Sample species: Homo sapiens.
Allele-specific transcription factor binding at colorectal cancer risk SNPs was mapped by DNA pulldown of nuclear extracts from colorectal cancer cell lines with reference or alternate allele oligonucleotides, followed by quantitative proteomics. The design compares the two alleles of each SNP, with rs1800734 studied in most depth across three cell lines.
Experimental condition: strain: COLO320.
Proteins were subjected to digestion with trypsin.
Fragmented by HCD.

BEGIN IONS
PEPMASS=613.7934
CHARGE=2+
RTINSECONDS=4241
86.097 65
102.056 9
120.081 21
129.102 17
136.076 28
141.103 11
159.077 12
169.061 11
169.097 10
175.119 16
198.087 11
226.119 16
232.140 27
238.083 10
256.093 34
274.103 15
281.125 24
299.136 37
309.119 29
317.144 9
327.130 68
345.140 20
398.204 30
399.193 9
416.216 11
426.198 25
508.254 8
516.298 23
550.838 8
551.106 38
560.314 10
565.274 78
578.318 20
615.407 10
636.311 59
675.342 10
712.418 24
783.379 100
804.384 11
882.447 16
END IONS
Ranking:
* EGSAVFAGFEGR | secure
PTMs: none
Calculated mass: 1225.5728 Da
Mass error: -0.4 ppm
Explained intensity: 53%
Protein's organism: Homo sapiens
Fragment ions: y1 at 175.119 | y2 at 232.140 | y4 at 508.254 | y5 at 565.274 | y6 at 636.311 | y7 at 783.379 | y8 at 882.447 | b3 at 274.103 | b4 at 345.140 | b2-H2O at 169.061 | b3-H2O at 256.093 | b4-H2O at 327.130 | b5-H2O at 426.198 | a1 at 102.056 | a2 at 159.077 | a4 at 317.144 | imm. F at 120.081